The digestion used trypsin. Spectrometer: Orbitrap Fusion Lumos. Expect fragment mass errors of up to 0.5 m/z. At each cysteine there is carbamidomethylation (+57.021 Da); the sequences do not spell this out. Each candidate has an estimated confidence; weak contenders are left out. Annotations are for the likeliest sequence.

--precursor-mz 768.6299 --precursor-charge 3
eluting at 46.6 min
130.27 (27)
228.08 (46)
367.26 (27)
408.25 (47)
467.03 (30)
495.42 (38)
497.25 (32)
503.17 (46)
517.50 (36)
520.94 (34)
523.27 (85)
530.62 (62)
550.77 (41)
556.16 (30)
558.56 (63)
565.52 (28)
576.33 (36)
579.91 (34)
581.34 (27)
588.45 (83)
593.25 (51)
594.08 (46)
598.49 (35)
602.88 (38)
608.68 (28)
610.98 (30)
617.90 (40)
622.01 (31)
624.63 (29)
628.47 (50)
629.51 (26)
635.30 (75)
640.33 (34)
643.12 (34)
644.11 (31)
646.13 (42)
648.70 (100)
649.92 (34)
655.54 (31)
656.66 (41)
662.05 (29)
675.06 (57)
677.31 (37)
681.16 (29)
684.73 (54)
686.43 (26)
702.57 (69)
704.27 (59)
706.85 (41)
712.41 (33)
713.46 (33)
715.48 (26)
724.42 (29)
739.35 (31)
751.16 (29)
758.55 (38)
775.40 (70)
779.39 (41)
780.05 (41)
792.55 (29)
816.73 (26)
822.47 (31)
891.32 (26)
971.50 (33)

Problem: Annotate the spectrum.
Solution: 408.25 y(3) | 593.25 y(11) 2+ | 775.40 b(6) | 640.33 b(10) 2+ | 724.42 b(12)-H2O 2+ | 367.26 a(3) | 523.27 y(4) or b(4) | 891.32 y(16) 2+ or b(16) 2+

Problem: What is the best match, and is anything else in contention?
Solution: KVS[+79.9663]QHDNDDCDAAGSTDM[+15.9949]NK, very likely

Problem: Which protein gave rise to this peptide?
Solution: Rho-GTPase-activating protein RGD3 (RGD3, P38870), residues 354 to 373.